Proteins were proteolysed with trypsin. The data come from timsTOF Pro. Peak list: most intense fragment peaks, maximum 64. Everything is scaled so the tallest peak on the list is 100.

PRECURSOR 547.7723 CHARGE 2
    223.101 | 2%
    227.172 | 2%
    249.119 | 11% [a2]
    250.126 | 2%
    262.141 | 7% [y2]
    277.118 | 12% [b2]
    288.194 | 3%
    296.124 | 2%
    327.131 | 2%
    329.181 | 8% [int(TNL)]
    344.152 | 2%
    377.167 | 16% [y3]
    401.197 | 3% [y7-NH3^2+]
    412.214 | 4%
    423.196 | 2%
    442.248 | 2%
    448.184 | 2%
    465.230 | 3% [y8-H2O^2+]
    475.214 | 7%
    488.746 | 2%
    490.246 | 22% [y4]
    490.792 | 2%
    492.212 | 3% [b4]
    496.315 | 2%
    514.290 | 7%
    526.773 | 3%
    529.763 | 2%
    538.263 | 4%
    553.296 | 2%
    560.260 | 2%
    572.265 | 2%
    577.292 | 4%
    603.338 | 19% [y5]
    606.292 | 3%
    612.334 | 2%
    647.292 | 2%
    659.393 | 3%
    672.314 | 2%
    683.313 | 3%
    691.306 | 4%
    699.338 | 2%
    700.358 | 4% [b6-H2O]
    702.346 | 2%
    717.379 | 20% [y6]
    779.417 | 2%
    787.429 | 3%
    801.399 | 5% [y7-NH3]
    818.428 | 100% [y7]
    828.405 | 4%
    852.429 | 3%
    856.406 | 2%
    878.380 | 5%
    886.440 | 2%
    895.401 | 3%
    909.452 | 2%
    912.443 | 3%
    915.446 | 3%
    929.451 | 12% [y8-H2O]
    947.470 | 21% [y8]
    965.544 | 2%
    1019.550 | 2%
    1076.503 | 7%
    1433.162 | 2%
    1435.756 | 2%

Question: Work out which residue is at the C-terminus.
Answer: K, lysine.

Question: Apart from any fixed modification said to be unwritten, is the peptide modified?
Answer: No, none to report.

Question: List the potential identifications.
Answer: FETNLLDDK
Confidence: 99%

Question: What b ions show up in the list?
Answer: b2 and b4.